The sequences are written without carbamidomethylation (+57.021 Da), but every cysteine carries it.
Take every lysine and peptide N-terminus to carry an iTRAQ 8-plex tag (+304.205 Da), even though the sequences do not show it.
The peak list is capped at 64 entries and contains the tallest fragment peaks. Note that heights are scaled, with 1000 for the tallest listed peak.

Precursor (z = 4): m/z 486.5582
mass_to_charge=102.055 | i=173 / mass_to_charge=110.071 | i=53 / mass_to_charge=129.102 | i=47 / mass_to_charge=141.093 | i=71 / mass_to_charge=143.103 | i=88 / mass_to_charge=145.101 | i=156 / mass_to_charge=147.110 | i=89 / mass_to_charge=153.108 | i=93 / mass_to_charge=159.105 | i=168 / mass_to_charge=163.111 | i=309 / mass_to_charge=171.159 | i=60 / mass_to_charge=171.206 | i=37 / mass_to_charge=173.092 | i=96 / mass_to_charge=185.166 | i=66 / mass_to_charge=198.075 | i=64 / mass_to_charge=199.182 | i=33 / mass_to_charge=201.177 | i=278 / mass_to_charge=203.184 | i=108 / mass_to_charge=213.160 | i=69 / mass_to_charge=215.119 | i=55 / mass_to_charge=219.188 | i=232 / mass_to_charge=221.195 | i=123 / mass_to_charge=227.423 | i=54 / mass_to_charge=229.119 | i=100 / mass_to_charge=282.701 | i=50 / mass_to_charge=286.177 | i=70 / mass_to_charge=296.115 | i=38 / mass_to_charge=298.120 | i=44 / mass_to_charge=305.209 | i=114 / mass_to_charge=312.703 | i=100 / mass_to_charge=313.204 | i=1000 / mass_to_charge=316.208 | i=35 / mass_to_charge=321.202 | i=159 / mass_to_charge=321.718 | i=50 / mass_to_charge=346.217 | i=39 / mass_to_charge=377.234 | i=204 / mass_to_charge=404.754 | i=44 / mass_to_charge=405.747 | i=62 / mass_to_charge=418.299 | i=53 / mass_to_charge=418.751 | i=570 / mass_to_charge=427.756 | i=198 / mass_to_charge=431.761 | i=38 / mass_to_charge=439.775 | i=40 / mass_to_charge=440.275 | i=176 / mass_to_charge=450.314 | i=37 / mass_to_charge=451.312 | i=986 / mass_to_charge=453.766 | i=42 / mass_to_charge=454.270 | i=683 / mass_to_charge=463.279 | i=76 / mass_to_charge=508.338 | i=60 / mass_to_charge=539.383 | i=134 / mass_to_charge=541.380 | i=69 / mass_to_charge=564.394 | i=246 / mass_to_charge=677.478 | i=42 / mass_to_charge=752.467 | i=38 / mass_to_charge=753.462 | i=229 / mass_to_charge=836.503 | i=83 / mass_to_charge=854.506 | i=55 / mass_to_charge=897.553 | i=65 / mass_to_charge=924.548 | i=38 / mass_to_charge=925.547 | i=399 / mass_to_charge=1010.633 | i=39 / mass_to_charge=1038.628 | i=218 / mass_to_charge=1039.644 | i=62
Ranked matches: {"EGIHLALVELLK": 0.95}
Modifications: only the fixed ones; Chemical formula: C76[13C]14H155N21[15N]2O23; Precursor error: -2.0 ppm; Bonds covered: 6 of 11; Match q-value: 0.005; Precursor neutral mass: 1942.204 Da; Stretches of unproven order: E1-L5, V8-E9
Ion assignments: 102.055 [imm(E)]; 110.071 [imm(H)]; 282.701 [y2++]; 418.751 [b5-H2O++]; 427.756 [b5++]; 451.312 [y1]; 454.270 [b6-H2O++]; 463.279 [b6++]; 564.394 [y2]; 677.478 [y3]; 836.503 [b5-H2O]; 854.506 [b5]; 897.553 [a6]; 925.547 [b6]; 1010.633 [a7]; 1038.628 [b7]

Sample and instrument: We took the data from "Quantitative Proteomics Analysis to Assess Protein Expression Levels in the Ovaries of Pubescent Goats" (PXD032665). The analysed material came from Capra hircus. Sample conditions: strain: Anhui white goat; material: ovary; itraq mix: prepubertal and pubertal ovaries. Protease: trypsin. Spectrometer: Q Exactive HF.